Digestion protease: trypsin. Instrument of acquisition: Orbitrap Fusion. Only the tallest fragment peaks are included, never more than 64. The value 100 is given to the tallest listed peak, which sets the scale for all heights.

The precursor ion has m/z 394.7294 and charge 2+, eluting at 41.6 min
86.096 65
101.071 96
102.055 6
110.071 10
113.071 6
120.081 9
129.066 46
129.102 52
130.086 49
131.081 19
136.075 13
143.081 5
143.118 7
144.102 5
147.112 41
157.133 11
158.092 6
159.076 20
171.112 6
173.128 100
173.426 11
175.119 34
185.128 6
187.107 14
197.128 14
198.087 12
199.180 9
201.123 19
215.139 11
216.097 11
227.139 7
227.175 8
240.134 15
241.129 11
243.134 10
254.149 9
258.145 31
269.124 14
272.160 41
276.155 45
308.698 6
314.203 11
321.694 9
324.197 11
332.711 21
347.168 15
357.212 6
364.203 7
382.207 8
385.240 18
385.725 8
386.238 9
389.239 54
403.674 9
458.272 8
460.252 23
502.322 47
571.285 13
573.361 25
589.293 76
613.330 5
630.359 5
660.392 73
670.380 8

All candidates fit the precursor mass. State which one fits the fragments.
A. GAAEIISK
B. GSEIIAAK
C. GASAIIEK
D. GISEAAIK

Selected: C, GASAIIEK. Matching b and y ions: 3 for A, 1 for B, 8 for C and 3 for D.

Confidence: secure
Ion assignments: 101.071 -> a(2)+, 660.392 -> y(6)+, 86.096 -> immonium L/I, 389.239 -> y(3)+, 129.102 -> y(1)-H2O+, 130.086 -> y(1)-NH3+, 502.322 -> y(4)+, 129.066 -> b(2)+, 276.155 -> y(2)+, 147.112 -> y(1)+, 272.160 -> internal-SAI, 258.145 -> y(2)-H2O+, 573.361 -> y(5)+, 159.076 -> internal-AS, 131.081 -> internal-AS-CO, 269.124 -> b(4)-H2O+, 198.087 -> b(3)-H2O+, 216.097 -> b(3)+, 157.133 -> internal-AI-CO, 215.139 -> internal-IE-CO, 243.134 -> internal-IE, 321.694 -> y(6)-H2O++, 199.180 -> internal-II-CO, 254.149 -> internal-SAI-H2O, 385.725 -> precursor-H2O++, 227.175 -> internal-II, 382.207 -> b(5)-H2O+, 357.212 -> y(7)-H2O++, 185.128 -> internal-AI, 102.055 -> immonium E